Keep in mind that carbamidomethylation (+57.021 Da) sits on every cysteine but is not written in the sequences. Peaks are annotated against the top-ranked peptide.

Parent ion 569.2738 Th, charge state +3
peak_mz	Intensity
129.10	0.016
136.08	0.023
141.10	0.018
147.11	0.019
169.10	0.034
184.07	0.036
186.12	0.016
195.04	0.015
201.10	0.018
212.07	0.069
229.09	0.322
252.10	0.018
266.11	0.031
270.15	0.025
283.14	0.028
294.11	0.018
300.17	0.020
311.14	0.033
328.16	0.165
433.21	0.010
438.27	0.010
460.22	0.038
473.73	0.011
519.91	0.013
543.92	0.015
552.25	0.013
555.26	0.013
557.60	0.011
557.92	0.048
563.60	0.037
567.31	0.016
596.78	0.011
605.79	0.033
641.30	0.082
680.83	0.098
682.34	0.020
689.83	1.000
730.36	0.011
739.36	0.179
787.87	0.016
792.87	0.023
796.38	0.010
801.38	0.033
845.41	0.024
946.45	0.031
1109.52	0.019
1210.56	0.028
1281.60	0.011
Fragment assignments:
  147.11 y1+ +K
  438.27 y3+ +YK
  567.31 y4+ +E
  682.34 y5+ +D
  845.41 y6+ +Y
  946.45 y7+ +T
  473.73 y7++
  1109.52 y8+ +Y
  555.26 y8++
  1210.56 y9+ +T
  605.79 y9++
  1281.60 y10+ +A
  641.30 y10++
  689.83 y11++ +P
  460.22 y11+++
  739.36 y12++ +V
  796.38 y13++ +N
  229.09 b2+ +NN
  328.16 b3+ +V
  129.10 y1-H2O+
  596.78 y9-H2O++
  680.83 y11-H2O++
  730.36 y12-H2O++
  787.87 y13-NH3++
  212.07 b2-NH3+
  311.14 b3-NH3+
  201.10 a2+
  300.17 a3+
  563.60 precursor-NH3+++
  141.10 int(PA-CO)
  169.10 int(PA)
  270.15 int(PAT)
  433.21 int(PATY)
  136.08 imm(Y)
Best match: NNVPATYTYDEYKK
Confidence: very strong
Chemical formula: C77H112N18O26
Monoisotopic mass: 1704.7995 Da
Bonds covered: 12 of 13
Neutral mass: 1704.800 Da
Stretches of unproven order: Y12-K13

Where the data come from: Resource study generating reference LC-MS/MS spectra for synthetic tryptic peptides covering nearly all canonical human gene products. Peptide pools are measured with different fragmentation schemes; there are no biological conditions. Experimental condition: run type: standard. The data were collected using HCD fragmentation. The sample consists of synthetic peptides.